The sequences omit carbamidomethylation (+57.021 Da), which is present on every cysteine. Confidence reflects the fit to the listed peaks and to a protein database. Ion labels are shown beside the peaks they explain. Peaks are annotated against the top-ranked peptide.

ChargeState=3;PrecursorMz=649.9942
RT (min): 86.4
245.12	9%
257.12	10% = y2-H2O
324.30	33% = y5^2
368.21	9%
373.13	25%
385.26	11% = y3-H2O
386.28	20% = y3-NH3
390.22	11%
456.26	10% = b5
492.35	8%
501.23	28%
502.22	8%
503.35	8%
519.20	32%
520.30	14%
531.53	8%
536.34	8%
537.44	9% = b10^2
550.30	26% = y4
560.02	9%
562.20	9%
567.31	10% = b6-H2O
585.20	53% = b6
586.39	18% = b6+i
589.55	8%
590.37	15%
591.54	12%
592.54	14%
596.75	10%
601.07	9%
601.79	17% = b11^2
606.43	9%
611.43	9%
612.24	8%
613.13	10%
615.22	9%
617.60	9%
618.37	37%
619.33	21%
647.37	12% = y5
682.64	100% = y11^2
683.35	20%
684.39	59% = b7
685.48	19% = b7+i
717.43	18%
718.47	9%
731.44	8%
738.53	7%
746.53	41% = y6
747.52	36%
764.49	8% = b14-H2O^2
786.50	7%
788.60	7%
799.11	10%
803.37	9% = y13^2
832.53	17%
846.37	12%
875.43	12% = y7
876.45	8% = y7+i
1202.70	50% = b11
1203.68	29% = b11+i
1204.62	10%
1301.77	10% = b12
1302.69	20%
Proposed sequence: GDLGLEVPYEEVPFQQK
ID confidence: 99%
Alternative assignments: nothing close
Chemical formula: C89H134N20O29
Precursor mass error: -0.9 ppm
Cleavages seen: 8 of 16
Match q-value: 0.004
Protein: Pyruvate kinase (pyk, Q601E7)
Position in protein: 255-271
Precursor neutral mass: 1946.961 Da
Residues the ladder does not order: G1-G4, P8-E10, F14-K17

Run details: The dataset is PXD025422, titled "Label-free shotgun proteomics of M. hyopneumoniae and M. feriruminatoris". Species in the dataset: Mesomycoplasma hyopneumoniae 232 and Mycoplasma feriruminatoris. Recorded for this sample: strain: 232; material: cells; medium: Hayflick medium without glucose with 0.5% sodium pyruvate; time: 48 h growth. Enzymatic digestion was performed using trypsin. The fragmentation method was CID, and the measurements were made on LTQ Orbitrap Velos. The fragment scans are low resolution (about ±0.5 m/z).